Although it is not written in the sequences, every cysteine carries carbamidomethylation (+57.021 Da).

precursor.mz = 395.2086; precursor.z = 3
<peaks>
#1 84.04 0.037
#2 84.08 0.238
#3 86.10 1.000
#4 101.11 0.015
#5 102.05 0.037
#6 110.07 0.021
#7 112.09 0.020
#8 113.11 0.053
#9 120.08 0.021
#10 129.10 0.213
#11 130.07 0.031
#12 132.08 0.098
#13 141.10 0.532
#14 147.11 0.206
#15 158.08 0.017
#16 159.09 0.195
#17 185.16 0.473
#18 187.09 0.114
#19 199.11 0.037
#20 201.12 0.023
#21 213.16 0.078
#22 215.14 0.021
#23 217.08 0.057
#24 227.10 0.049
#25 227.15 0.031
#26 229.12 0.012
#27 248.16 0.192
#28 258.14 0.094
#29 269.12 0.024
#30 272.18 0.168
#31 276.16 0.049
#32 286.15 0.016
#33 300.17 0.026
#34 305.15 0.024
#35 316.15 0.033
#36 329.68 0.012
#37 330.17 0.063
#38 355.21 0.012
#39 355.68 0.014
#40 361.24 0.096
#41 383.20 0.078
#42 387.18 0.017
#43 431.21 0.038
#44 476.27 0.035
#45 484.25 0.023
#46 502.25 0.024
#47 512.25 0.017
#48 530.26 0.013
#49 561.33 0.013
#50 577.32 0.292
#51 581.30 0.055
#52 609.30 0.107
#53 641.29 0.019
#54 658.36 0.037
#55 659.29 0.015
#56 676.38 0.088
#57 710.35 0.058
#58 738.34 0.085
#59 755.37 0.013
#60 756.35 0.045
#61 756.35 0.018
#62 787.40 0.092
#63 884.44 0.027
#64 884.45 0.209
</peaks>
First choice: LWPERPEEK, 0.99
Formula: C54H82N14O16
Monoisotopic mass: 1182.6033 Da
Precursor mass error: +0.5 ppm
Intensity explained: 51%
Bonds covered: 6 of 8
Precursor neutral mass: 1182.604 Da
Order taken from the database: L1-W2, P6-E7
Identified fragments: imm. E-H2O = 84.04, imm. K-NH3 = 84.08, imm. L/I = 86.10, imm. K = 101.11, imm. E = 102.05, imm. R-NH3 = 112.09, y1-H2O = 129.10, y1 = 147.11, imm. W = 159.09, y2-H2O = 258.14, a2 = 272.18, y2 = 276.16, b2 = 300.17, y5^2+ = 329.68, internal-PER = 383.20, y3-H2O = 387.18, y4-H2O = 484.25, y4 = 502.25, internal-ERPE = 512.25, internal-PERPE = 609.30, y5 = 658.36, internal-PERPEE = 738.34, y6 = 787.40, y7 = 884.45

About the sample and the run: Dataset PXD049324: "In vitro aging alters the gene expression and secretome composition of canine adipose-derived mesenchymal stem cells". Taxonomy: Canis lupus familiaris. The study asks how in vitro aging (serial passaging) of canine adipose-derived mesenchymal stem cells changes their gene expression and secretome. Conditioned serum-free medium was collected from cells of six donors at passages 3 and 6 and analysed by LC-MS/MS proteomics. The sample: strain: adipose-derived mesenchymal stem cells; material: secretome (conditioned culture medium); health: healthy donor; medium: serum-free DMEM low glucose, 48 h; extract: TCA/deoxycholate protein precipitation, trypsin digest. enzyme=trypsin. The experiment used Q Exactive Plus as its mass spectrometer.